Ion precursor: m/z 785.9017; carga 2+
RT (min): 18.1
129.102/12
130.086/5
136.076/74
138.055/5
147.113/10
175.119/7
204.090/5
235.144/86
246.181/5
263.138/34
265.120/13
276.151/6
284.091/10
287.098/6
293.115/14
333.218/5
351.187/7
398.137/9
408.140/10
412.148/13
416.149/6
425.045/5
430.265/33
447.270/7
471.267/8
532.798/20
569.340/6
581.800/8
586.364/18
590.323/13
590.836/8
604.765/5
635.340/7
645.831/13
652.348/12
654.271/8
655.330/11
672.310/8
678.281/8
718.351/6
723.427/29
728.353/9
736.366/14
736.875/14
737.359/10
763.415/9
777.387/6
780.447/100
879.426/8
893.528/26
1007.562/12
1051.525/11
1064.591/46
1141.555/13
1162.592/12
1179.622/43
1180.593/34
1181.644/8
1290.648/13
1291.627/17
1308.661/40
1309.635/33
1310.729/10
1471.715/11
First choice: VYEDGNIGHRPSVK
Probability: 99%
Also possible: none close
Mods: none
Formula: C68H107N21O22
Calculated monoisotopic mass: 1569.7900 Da
Share of listed intensity explained: 75%
Cleavages seen: 13 of 13
Order not fixed by the main ion series: none
Matched peaks:
y1 +K	147.11
y2 +V	246.18
y3 +S	333.22
y4 +P	430.27
y5 +R	586.36
y6 +H	723.43
y7 +G	780.45
y8 +I	893.53
y8^2	447.27
y9 +N	1007.56
y10 +G	1064.59
y10^2	532.80
y11 +D	1179.62
y11^2	590.32
y12 +E	1308.66
y13 +Y	1471.72
y13^2	736.37
b2 +VY	263.14
b6	678.28
b10	1141.56
y1-H2O	129.10
y1-NH3	130.09
y5-NH3	569.34
y7-NH3	763.42
y11-NH3	1162.59
y11-NH3^2	581.80
y12-H2O	1290.65
y12-NH3	1291.63
y12-H2O^2	645.83
a2	235.14
precursor-NH3^2	777.39
int YE-CO	265.12
int DGN	287.10
int YE	293.12
int GHR	351.19
int YED	408.14
immonium Y	136.08

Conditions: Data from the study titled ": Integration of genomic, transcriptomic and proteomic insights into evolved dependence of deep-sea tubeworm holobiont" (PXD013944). Trophosome proteins extracted, separated by SDS-PAGE, in-gel trypsin digested; LC-MS/MS on LTQ Orbitrap; Mascot search against host and symbiont databases, emPAI quantitation. Recorded for this sample: organism: Paraescarpia echinospica with endosymbiont; material: trophosome; setting: deep-sea cold seep. Proteolysis was carried out with trypsin. These spectra were measured on LTQ Orbitrap.